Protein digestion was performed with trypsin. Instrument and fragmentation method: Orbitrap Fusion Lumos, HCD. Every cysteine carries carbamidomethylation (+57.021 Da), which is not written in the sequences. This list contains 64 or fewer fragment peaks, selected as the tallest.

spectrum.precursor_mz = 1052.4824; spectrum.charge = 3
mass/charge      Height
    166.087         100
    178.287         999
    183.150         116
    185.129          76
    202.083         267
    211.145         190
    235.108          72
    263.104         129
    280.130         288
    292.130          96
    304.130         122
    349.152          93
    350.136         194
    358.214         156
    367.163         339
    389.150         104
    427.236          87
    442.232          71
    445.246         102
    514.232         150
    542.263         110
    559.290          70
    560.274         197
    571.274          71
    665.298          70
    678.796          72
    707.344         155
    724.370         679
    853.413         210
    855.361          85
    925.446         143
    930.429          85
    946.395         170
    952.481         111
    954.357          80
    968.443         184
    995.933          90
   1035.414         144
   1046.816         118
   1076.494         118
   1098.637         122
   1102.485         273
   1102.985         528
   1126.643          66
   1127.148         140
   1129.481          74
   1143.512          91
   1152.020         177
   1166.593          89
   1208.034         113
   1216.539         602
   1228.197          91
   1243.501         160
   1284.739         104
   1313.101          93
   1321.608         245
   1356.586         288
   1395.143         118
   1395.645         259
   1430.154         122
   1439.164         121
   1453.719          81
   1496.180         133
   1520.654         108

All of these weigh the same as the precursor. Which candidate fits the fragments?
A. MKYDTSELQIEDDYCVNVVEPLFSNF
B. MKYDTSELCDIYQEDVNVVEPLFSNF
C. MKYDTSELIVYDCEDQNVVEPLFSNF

Result: B, MKYDTSELCDIYQEDVNVVEPLFSNF. Ion types: b and y; matched: 16 for A, 19 for B and 15 for C.

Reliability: 0.99
Peak identities:
y1 166.087
internal PL-CO 183.150
internal SN 202.083
internal PL 211.145
internal FS 235.108
y2-NH3 263.104
y2 280.130
internal YQ 292.130
y3-H2O 349.152
y3-NH3 350.136
internal PLF 358.214
y3 367.163
internal LCD 389.150
internal NVVE 442.232
internal PLFS 445.246
y4 514.232
internal PLFSN 559.290
b11++ 678.796
y6-NH3 707.344
y6 724.370
y7 853.413
b7 855.361
b15++ 946.395
y8 952.481
b8 968.443
b16++ 995.933
prec-NH3+++ 1046.816
b18++ 1102.485
b18++ 13C 1102.985
b19-NH3++ 1143.512
b19++ 1152.020
b20-NH3++ 1208.034
b20++ 1216.539
b10 1243.501
b22-NH3++ 1313.101
b22++ 1321.608
b11 1356.586
b23++ 1395.143
b23++ 13C 1395.645
b24-NH3++ 1430.154